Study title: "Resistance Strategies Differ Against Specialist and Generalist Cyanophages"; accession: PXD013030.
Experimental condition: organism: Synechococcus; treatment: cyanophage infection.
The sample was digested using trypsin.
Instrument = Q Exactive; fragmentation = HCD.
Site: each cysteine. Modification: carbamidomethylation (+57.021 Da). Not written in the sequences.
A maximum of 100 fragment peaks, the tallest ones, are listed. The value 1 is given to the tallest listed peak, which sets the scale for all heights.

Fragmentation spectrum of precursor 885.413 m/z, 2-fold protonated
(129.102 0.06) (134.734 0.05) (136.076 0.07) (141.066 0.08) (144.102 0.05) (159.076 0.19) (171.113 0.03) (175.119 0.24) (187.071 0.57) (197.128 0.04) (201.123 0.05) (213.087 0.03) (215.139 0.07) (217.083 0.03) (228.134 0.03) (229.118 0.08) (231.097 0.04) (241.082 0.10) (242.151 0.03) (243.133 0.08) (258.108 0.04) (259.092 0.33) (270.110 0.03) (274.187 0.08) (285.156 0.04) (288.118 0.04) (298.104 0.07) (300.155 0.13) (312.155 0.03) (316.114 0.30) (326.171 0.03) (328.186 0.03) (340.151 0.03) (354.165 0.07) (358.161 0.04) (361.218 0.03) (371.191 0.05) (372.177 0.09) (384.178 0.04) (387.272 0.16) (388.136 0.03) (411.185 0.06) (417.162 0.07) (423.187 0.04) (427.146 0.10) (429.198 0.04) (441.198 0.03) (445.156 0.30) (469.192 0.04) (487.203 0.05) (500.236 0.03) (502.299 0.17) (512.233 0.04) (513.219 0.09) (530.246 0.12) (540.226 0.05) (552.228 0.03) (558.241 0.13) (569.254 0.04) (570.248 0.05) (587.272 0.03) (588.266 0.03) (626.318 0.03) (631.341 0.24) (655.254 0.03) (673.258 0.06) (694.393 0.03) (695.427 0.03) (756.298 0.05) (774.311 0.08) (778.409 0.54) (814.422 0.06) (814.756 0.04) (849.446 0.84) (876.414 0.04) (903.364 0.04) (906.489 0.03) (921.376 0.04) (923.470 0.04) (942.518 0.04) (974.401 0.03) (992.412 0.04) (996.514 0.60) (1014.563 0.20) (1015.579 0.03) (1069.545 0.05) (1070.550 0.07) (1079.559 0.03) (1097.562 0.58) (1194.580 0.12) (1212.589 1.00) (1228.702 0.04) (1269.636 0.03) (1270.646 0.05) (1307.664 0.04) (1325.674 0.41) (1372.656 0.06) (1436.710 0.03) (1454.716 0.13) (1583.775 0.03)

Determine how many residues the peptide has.
The peptide has 15 residues.

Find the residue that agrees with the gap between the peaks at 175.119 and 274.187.
The gap comes to 99.068. The residue that fits is valine (V), residue mass 99.068.

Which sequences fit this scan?
#1 GEEELDTFAFEDLVR [99%]

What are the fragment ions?
a2 at 159.076 | y1 at 175.119 | b2 at 187.071 | LD-CO internal at 201.123 | EL-CO internal at 215.139 | DT internal at 217.083 | LD internal at 229.118 | EE-CO internal at 231.097 | EE-H2O internal at 241.082 | EL internal at 243.133 | EE internal at 259.092 | y2 at 274.187 | a3 at 288.118 | b3-H2O at 298.104 | b3 at 316.114 | DLV internal at 328.186 | ELD-H2O internal at 340.151 | EEL-H2O internal at 354.165 | ELD internal at 358.161 | EEL internal at 372.177 | y3 at 387.272 | EEE internal at 388.136 | a4 at 417.162 | b4-H2O at 427.146 | b4 at 445.156 | EELD internal at 487.203 | y4 at 502.299 | a5 at 530.246 | b5-H2O at 540.226 | b5 at 558.241 | y5 at 631.341 | b6-H2O at 655.254 | b7-H2O at 756.298 | b7 at 774.311 | y6 at 778.409 | y7 at 849.446 | precursor-H2O++ at 876.414 | b8 at 921.376 | b9-H2O at 974.401 | b9 at 992.412 | y8 at 996.514 | y9-H2O at 1079.559 | y9 at 1097.562 | y10-H2O at 1194.580 | y10 at 1212.589 | y11-H2O at 1307.664 | y11 at 1325.674 | y12-H2O at 1436.710 | y12 at 1454.716

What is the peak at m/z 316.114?
mz=316.114; ion=b3; description=the first 3 residues (GEE), charge 1+

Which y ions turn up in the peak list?
y1, y2, y3, y4, y5, y6, y7, y8, y9, y10, y11 and y12.

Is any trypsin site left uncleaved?
It has none.

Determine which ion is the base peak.
The ion y10 accounts for m/z 1212.589: the last 10 residues (DTFAFEDLVR), charge 1+.